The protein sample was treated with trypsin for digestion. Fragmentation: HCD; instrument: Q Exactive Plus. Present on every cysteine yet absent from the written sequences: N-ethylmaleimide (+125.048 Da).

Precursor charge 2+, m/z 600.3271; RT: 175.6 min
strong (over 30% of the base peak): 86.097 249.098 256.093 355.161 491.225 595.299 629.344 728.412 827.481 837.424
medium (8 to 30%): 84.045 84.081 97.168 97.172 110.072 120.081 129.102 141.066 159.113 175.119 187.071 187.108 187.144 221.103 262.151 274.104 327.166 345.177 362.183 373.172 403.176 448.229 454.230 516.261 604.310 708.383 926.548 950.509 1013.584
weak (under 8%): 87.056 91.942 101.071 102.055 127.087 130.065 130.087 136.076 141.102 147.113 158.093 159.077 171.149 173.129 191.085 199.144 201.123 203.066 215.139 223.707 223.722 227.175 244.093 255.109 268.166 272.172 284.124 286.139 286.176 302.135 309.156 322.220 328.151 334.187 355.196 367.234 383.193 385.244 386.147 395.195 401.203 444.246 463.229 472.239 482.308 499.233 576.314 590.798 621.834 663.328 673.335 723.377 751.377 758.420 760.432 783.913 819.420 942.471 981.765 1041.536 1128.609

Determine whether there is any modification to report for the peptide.
The answer is no.

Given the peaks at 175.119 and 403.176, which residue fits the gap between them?
The residue mass of cysteine (C) with N-ethylmaleimide is 228.057, which matches the gap of 228.057.

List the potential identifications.
ADSVVVLLCR
Conf.: confident, 99%
Other possibilities: nothing close

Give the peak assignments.
  175.119 y1
  403.176 y2
  516.261 y3
  629.344 y4
  728.412 y5
  827.481 y6
  926.548 y7
  1013.584 y8
  1128.609 y9
  187.071 b2
  274.104 b3
  373.172 b4
  472.239 b5
  158.093 y1-NH3
  386.147 y2-NH3
  499.233 y3-NH3
  256.093 b3-H2O
  355.161 b4-H2O
  454.230 b5-H2O
  159.077 a2
  345.177 a4
  444.246 a5
  159.113 internal SV-CO
  171.149 internal VV-CO
  187.108 internal SV
  199.144 internal VV
  203.066 internal DS
  227.175 internal LL
  268.166 internal SVV-H2O
  284.124 internal DSV-H2O
  286.176 internal SVV
  302.135 internal DSV
  385.244 internal SVVV
  401.203 internal DSVV
  86.097 imm. L/I

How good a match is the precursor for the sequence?
Compared with the calculated m/z (600.3263), the error amounts to +1.4 ppm.